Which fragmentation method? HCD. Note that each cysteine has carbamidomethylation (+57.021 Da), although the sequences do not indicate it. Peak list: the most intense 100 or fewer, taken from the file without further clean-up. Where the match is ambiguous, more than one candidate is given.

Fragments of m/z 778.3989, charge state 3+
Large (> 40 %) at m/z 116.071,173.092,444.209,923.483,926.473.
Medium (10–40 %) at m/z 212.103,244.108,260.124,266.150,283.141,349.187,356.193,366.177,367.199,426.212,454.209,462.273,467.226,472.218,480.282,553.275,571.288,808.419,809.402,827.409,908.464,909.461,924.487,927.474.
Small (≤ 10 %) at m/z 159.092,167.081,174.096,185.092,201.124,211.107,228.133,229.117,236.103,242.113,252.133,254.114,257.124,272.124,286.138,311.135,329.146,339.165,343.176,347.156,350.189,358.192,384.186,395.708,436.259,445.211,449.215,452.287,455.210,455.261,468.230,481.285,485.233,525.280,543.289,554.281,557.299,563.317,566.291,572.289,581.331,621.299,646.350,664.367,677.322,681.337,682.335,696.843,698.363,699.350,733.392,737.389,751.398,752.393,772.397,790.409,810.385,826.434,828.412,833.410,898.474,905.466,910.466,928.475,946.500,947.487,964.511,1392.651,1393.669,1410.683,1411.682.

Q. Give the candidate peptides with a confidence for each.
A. {"EVGWVQQVPNATTPPATLPSSGP": "near certain, 99%"}

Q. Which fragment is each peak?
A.
116.071	y1
159.092	imm(W)
167.081	internal-PS-H2O
173.092	y2
174.096	y2 13C
185.092	internal-PS
201.124	a2
211.107	b2-H2O
212.103	internal-PN
228.133	internal-VQ
229.117	b2
242.113	y3-H2O
244.108	internal-GW
254.114	internal-PSS-H2O
257.124	internal-QQ
260.124	y3
266.150	internal-PPA
272.124	internal-PSS
283.141	internal-PNA
286.138	b3
329.146	y4-H2O
343.176	internal-VGW
347.156	y4
356.193	internal-VQQ
367.199	internal-TPPA
384.186	internal-PNAT
444.209	y5
445.211	y5 13C
454.209	b4-H2O
455.210	b4-H2O 13C
455.261	internal-VQQV
472.218	b4
480.282	internal-PPATL
481.285	internal-PPATL 13C
485.233	internal-PNATT
543.289	a5
553.275	b5-H2O
554.281	b5-H2O 13C
557.299	y6
571.288	b5
572.289	b5 13C
681.337	b6-H2O
682.335	b6-H2O 13C
699.350	b6
772.397	p-H2O^3+
808.419	y9-H2O
809.402	b7-H2O
810.385	b7-NH3
826.434	y9
827.409	b7
828.412	b7 13C
898.474	a8
905.466	y10-H2O
908.464	b8-H2O
909.461	b8-NH3
910.466	b8-NH3 13C
923.483	y10
924.487	y10 13C
926.473	b8
927.474	b8 13C
928.475	b8 13C2
1410.683	b13
1411.682	b13 13C

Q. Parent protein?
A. Cytoglobin (CYGB, Q8WWM9), residues 168 to 190.

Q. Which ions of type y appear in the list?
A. y1, y2, y3, y4, y5, y6, y9 and y10.

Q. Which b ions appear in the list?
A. b2, b3, b4, b5, b6, b7, b8 and b13.

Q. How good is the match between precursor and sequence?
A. Theoretical m/z = 778.3973, thus error = +2.1 ppm.